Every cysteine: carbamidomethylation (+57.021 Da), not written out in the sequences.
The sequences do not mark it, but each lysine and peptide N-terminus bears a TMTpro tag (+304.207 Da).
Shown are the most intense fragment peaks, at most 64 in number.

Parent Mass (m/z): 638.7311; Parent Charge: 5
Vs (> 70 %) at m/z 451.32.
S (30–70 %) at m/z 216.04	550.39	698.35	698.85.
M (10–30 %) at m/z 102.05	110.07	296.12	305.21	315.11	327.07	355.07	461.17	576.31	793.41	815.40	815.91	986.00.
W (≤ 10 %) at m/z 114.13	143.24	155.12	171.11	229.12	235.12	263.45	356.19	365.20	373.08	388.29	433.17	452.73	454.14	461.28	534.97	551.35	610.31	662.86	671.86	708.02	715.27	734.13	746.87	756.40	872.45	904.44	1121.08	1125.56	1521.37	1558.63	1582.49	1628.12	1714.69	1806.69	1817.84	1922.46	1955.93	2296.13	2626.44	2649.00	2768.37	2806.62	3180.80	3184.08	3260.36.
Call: HGETFTFRDPHLLDPTVEY(+79.97)VK, probability 0.90
Mods: phosphorylation on Y19
Elemental formula: C131[13C]14H220N31[15N]4O43P
Calculated monoisotopic mass: 3188.6193 Da
Mass error: -0.1 ppm
Bonds covered: 7 of 20
From protein: Breast cancer anti-estrogen resistance protein 3 (BCAR3, O75815)
Taxon: Homo sapiens
Measured neutral mass: 3188.619 Da
Residues the ladder does not order: H1-D9, L12-D14, P15-E18
Fragment annotation:
102.05  immonium E
110.07  immonium H
216.04  immonium Y(ph)
305.21  cleaved tag
356.19  b(4)-H2O^2
451.32  y(1)
452.73  y(4)-H2O^2
461.28  internal PHLL
550.39  y(2)
576.31  internal PHLLD
610.31  y(7)^2
698.35  b(9)^2
698.85  b(9)^2 13C
746.87  b(10)^2
793.41  y(3)
815.40  b(11)^2
815.91  b(11)^2 13C
904.44  y(4)-H2O
986.00  b(14)^2

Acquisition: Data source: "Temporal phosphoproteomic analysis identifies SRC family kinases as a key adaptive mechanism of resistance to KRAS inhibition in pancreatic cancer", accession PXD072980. Sample origin: Homo sapiens. Experimental condition: strain: SW1990; material: pancreatic cancer cells. Cleaved with trypsin. Run on Orbitrap Exploris 480, fragmented with HCD.